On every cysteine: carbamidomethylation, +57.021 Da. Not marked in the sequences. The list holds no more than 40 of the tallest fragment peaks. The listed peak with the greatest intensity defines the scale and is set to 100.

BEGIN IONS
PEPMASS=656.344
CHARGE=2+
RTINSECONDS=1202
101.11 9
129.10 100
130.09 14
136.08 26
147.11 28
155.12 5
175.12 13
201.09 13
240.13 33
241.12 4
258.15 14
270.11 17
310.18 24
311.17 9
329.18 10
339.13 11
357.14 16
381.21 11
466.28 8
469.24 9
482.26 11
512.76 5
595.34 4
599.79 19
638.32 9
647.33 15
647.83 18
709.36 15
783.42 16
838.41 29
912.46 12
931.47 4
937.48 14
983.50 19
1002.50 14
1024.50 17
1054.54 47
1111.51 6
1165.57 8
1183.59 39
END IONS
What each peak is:
147.11: y1
310.18: y2
381.21: y3
482.26: y4
595.34: y5
783.42: y7
912.46: y8
983.50: y9
1054.54: y10
1183.59: y11
258.15: b2
329.18: b3
931.47: b9
1002.50: b10
1165.57: b11
129.10: y1-H2O
130.09: y1-NH3
240.13: b2-H2O
241.12: b2-NH3
311.17: b3-H2O
101.11: a1
647.33: parent-H2O^2+
647.83: parent-NH3^2+
201.09: internal-EA
136.08: imm Y
Peptide matches: {"KEAAESTLTAYK": 0.99}
Bond coverage: 10 of 11
Order not shown by the fragments: S6-T7

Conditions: For digestion, trypsin was used. The peptides were measured on Q Exactive HF.